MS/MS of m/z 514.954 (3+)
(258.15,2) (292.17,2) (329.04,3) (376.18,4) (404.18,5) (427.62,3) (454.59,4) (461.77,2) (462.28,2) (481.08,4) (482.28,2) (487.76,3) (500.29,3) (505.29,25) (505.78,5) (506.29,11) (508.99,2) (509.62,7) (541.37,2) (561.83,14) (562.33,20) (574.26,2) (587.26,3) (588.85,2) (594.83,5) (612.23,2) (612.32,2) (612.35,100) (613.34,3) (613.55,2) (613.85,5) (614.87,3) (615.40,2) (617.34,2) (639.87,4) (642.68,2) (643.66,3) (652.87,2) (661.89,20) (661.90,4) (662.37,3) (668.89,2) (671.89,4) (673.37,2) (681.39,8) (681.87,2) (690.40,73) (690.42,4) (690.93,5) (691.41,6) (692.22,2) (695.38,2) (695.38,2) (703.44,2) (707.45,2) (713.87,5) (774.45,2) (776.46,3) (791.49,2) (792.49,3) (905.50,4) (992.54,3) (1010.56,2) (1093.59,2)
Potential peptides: {"YGVTLSMAYRLLR": "99%"}
Calculated mass: 1541.8388 Da
Explained intensity: 57%
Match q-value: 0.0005
Protein match: Microsomal glutathione S-transferase 1 (Mgst1, Q91VS7)
Measured neutral mass: 1541.840 Da
Order taken from the database: A8-R13
What each peak is:
* 461.77 = y7++
* 505.29 = y8++
* 561.83 = y9++
* 612.35 = y10++
* 661.89 = y11++
* 681.39 = y12-H2O++
* 690.40 = y12++
* 791.49 = y6+
* 905.50 = y7-NH3+
* 992.54 = y8-NH3+

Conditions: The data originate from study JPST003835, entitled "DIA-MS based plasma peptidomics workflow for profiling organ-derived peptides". The sample analysed here came from Mus musculus. Sample conditions: material: liver; extract: endogenous peptide extract. No protease step here; the peptides were measured undigested. Instrument = timsTOF HT.